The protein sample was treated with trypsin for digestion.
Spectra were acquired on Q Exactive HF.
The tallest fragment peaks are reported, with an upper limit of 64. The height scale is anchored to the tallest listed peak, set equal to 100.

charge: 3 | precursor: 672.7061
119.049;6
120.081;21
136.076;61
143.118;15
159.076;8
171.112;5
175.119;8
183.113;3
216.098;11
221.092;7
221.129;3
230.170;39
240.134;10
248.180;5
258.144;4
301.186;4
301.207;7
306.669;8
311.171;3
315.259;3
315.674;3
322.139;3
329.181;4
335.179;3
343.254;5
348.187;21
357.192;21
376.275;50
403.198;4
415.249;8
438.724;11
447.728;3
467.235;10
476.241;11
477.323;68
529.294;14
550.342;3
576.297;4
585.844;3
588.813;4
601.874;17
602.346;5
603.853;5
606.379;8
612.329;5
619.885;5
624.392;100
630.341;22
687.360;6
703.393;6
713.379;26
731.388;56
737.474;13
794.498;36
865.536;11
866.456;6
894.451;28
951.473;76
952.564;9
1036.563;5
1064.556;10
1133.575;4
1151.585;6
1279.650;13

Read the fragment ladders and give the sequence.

The 3+ precursor at m/z 672.7061 corresponds to a neutral mass of 2015.096 Da.

The y series is read from the C-terminus and starts from water plus a proton (19.018):
y1 376.275: +357.257 = K(+229.16)
y2 477.323: +101.048 = T
y3 624.392: +147.069 = F
y4 737.474: +113.082 = L/I
y5 794.498: +57.024 = G
y6 865.536: +71.038 = A
y7 952.564: +87.028 = S
Beyond the last y ion, up to the whole peptide (MH+): 1063.54 = a stretch that the mass alone does not identify

b series (read from the N-terminus; start 1.007, a proton):
b1 301.207: +300.200 = A with the terminal +229.16
b2 415.249: +114.042 = N
b3 529.294: +114.045 = N
b4 630.341: +101.047 = T
b5 731.388: +101.047 = T
b6 894.451: +163.063 = Y
b7 951.473: +57.022 = G
b8 1064.556: +113.083 = L/I
b9 1151.585: +87.029 = S
b? 1279.650: +128.065 = maybe Q, or A + G; order not shown

This spectrum was matched to (tmt)-ANNTTYGLSAGIFTK(tmt), which has a computed mass of 2015.109 Da. The steps do not tell L from I, so the letters chosen there are not shown by the ladders.

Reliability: near certain, 99%
Matched peaks: 376.275: y1; 477.323: y2; 624.392: y3; 737.474: y4; 794.498: y5; 865.536: y6; 952.564: y7; 301.207: b1; 415.249: b2; 529.294: b3; 630.341: b4; 731.388: b5; 894.451: b6; 951.473: b7; 1064.556: b8; 1151.585: b9; 1279.650: b11; 606.379: y3-H2O; 612.329: b4-H2O; 713.379: b5-H2O; 1133.575: b9-H2O; 602.346: a4; 703.393: a5; 866.456: a6; 1036.563: a8; 143.118: GL-CO internal; 159.076: SA internal; 171.112: GL internal; 216.098: NT internal; 221.092: YG internal; 240.134: GLS-H2O internal; 258.144: GLS internal; 322.139: TYG internal; 329.181: GLSA internal; 120.081: immonium F; 136.076: immonium Y; 230.170: tag ion